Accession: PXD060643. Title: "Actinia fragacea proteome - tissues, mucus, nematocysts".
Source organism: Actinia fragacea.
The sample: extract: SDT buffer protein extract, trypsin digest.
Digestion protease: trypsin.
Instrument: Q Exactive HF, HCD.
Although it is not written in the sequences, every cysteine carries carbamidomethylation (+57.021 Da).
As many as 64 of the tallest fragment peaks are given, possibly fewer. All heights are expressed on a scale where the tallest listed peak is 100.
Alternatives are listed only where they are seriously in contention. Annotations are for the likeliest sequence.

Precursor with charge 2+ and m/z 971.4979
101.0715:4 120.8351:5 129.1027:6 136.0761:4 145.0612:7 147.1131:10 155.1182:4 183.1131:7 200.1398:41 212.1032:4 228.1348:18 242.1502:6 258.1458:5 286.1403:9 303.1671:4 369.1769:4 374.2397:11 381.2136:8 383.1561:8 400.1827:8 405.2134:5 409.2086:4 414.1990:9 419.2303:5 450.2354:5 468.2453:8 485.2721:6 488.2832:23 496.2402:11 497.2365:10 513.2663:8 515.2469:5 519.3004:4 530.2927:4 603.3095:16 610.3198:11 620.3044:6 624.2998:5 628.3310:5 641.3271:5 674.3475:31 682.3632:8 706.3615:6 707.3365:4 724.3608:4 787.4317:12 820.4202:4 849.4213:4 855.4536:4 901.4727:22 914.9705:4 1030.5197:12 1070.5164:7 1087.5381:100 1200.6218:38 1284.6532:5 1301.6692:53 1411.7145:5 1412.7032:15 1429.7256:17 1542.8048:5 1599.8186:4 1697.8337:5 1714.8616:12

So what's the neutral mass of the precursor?
A neutral mass of 1940.981 Da follows from (m/z − 1.00728) × 2.

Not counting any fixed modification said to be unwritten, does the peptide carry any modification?
Yes, namely deamidation on N3.

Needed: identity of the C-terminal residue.
K (lysine).

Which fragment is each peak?
y1 +K (147.1131) | y4 +GGI (374.2397) | y5 +N (488.2832) | y6 +D (603.3095) | y7 +A (674.3475) | y8 +I (787.4317) | y9 +N (901.4727) | y10 +E (1030.5197) | y11 +G (1087.5381) | y12 +L (1200.6218) | y13 +T (1301.6692) | y14 +Q (1429.7256) | y15 +L (1542.8048) | y17 +N[+0.9840]G (1714.8616) | b2 +NL (228.1348) | b4 +N[+0.9840]G (400.1827) | b5 +L (513.2663) | b6 +Q (641.3271) | b8 +TL (855.4536) | y1-18 (129.1027) | y11-17 (1070.5164) | y13-17 (1284.6532) | y14-18 (1411.7145) | y14-17 (1412.7032) | y14-18^2 (706.3615) | y17-17 (1697.8337) | y17-17^2 (849.4213) | b4-17 (383.1561) | b5-17 (496.2402) | b6-17 (624.2998) | b7-18 (724.3608) | a2 (200.1398) | a5 (485.2721) | LQ internal (242.1502) | LN[+0.9840]G internal (286.1403) | N[+0.9840]GLQ internal (414.1990) | imm(Q) (101.0715)

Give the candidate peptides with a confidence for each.
NLN[+0.9840]GLQTLGENIADNGGIK [very high, 98%]

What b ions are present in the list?
b2, b4, b5, b6 and b8.